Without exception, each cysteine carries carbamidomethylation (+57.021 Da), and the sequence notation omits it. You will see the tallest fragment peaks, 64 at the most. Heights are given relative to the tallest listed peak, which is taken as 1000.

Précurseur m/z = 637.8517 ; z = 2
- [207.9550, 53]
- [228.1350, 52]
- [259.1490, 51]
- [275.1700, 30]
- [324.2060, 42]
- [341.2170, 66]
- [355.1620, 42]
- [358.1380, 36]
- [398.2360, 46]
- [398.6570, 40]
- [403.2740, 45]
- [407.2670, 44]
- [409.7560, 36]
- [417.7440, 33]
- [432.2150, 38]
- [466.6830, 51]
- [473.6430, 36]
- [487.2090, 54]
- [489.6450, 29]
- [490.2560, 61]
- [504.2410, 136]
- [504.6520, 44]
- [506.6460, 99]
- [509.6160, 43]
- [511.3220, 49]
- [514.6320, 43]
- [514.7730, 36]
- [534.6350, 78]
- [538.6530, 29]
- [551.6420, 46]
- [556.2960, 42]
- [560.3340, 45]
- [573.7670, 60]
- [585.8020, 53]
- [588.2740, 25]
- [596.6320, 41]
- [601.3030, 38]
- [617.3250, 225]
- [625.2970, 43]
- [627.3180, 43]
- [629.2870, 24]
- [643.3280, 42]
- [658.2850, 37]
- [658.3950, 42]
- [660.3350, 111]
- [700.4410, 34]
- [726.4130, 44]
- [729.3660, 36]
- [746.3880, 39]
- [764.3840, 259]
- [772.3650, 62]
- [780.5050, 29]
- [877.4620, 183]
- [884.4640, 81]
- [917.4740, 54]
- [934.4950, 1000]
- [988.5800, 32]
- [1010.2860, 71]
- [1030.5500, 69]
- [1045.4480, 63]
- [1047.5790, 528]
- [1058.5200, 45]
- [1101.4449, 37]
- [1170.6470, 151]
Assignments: {"y_5": 617.3250, "y_8": 934.4950, "y_9": 1047.5790, "b_2": 228.1350, "b_3": 341.2170, "b_6": 658.3950, "y_8-NH3": 917.4740, "y_9-NH3": 1030.5500}
Suggested sequence: QVIFIGDIVDR - 70%
Precursor neutral mass: 1273.689 Da

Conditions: Enzymatic digestion was performed using trypsin. Data were collected on timsTOF Pro.